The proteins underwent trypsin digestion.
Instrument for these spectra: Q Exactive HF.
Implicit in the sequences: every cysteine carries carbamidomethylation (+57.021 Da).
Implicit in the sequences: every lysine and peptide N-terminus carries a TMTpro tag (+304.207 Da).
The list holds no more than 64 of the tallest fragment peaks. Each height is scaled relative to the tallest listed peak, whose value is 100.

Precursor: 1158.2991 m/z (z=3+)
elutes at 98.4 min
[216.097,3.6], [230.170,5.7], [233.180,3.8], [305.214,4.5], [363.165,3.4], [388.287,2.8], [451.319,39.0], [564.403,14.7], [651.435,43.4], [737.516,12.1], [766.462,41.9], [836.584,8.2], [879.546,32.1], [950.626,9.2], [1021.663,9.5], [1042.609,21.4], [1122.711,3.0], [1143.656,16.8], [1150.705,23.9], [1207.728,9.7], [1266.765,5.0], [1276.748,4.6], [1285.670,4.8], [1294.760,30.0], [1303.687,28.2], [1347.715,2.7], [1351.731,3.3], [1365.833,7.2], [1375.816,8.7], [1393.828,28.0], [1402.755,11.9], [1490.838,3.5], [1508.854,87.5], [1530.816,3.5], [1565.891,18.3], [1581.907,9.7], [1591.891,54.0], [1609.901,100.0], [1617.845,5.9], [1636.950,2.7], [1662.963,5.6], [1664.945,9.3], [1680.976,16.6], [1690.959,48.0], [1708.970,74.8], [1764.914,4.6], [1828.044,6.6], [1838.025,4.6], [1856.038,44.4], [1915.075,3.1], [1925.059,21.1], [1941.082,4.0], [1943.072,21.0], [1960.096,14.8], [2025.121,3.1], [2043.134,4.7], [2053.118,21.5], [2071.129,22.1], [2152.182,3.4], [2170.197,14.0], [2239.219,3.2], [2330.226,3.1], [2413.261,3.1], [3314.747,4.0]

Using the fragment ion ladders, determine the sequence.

The precursor ion at m/z 1158.2991 carries charge 3+, so its neutral mass is 3471.875 Da.

Take water plus a proton (19.018) as the start and read the y series from the C-terminus:
y1 451.319: +432.301 = K(+304.21)
y2 564.403: +113.084 = L/I
y3 651.435: +87.032 = S
y4 766.462: +115.027 = D
y5 879.546: +113.084 = L/I
y6 1042.609: +163.063 = Y
y7 1143.656: +101.047 = T
y8 1303.687: +160.031 = C(+57.02)
y9 1402.755: +99.068 = V
y10 1530.816: +128.061 = Q
y11 1617.845: +87.029 = S
y12 1764.914: +147.069 = F
Last y -> MH+ (whole peptide): 1707.97 = a stretch of undetermined residues

From a start of one proton (1.007), the b ions read from the N-terminal end:
b1 737.516: +736.509 = K(+304.21) with the terminal +304.21
b2 836.584: +99.068 = V
b3 950.626: +114.042 = N
b4 1021.663: +71.037 = A
b5 1150.705: +129.042 = E
b6 1207.728: +57.023 = G
b7 1294.760: +87.032 = S
b8 1393.828: +99.068 = V
b9 1508.854: +115.026 = D
b10 1609.901: +101.047 = T
b11 1708.970: +99.069 = V
b12 1856.038: +147.068 = F
b13 1943.072: +87.034 = S
b14 2071.129: +128.057 = Q
b15 2170.197: +99.068 = V
b16 2330.226: +160.029 = C(+57.02)

The match is the peptide KVNAEGSVDTVFSQVCTYLDSLK. Its calculated mass is 3471.874 Da. These steps cannot tell L from I.

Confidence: confident, 99%
Marked peaks: 216.097 internal SQ, 305.214 cleaved tag, 363.165 internal FSQ, 451.319 y1, 564.403 y2, 651.435 y3, 737.516 b1, 766.462 y4, 836.584 b2, 879.546 y5, 950.626 b3, 1021.663 b4, 1042.609 y6, 1122.711 a5, 1143.656 y7, 1150.705 b5, 1207.728 b6, 1266.765 a7, 1276.748 b7-H2O, 1285.670 y8-H2O, 1294.760 b7, 1303.687 y8, 1365.833 a8, 1375.816 b8-H2O, 1393.828 b8, 1402.755 y9, 1490.838 b9-H2O, 1508.854 b9, 1530.816 y10, 1581.907 a10, 1591.891 b10-H2O, 1609.901 b10, 1617.845 y11, 1680.976 a11, 1690.959 b11-H2O, 1708.970 b11, 1764.914 y12, 1828.044 a12, 1838.025 b12-H2O, 1856.038 b12, 1915.075 a13, 1925.059 b13-H2O, 1943.072 b13, 2043.134 a14, 2053.118 b14-H2O, 2071.129 b14, 2152.182 b15-H2O, 2170.197 b15, 2330.226 b16, 2413.261 b17-H2O